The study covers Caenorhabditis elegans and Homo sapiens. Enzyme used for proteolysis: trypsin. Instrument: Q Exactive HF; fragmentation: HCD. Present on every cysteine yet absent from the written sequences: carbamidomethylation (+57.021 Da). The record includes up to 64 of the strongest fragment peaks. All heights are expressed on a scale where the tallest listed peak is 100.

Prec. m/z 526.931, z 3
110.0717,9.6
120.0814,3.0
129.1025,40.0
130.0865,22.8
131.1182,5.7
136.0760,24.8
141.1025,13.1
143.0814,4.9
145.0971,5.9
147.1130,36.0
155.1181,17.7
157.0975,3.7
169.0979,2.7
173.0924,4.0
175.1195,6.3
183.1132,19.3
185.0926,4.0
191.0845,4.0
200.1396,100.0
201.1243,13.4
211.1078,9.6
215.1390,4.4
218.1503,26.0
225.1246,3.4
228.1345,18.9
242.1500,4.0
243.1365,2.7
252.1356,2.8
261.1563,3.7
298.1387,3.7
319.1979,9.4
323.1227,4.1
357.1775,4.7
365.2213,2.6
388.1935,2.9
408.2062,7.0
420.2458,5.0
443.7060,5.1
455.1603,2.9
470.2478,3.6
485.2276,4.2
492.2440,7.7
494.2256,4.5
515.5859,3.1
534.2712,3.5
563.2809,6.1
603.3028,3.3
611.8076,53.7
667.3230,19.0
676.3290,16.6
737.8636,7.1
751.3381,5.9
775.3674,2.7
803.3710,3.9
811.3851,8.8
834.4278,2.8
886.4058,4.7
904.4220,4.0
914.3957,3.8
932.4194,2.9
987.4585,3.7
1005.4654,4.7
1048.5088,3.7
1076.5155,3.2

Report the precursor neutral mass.
Evaluating 3 × (m/z − 1.00728) gives 1577.771 Da.

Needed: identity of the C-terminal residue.
Lysine, i.e. K.

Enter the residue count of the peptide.
Length: 14 residues.

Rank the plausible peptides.
NIEPADREAYTTAK, 99%

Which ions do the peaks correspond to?
147.1130  y1
218.1503  y2
319.1979  y3
420.2458  y4
470.2478  y8++
563.2809  y10++
611.8076  y11++
408.2062  y11+++
676.3290  y12++
228.1345  b2
357.1775  b3
129.1025  y1-H2O
130.0865  y1-NH3
201.1243  y2-NH3
667.3230  y12-H2O++
211.1078  b2-NH3
200.1396  a2
141.1025  int. PA-CO
145.0971  int. TA-CO
169.0979  int. PA
173.0924  int. TA
215.1390  int. IE-CO
225.1246  int. IE-H2O
243.1365  int. IE
298.1387  int. EPA
136.0760  imm Y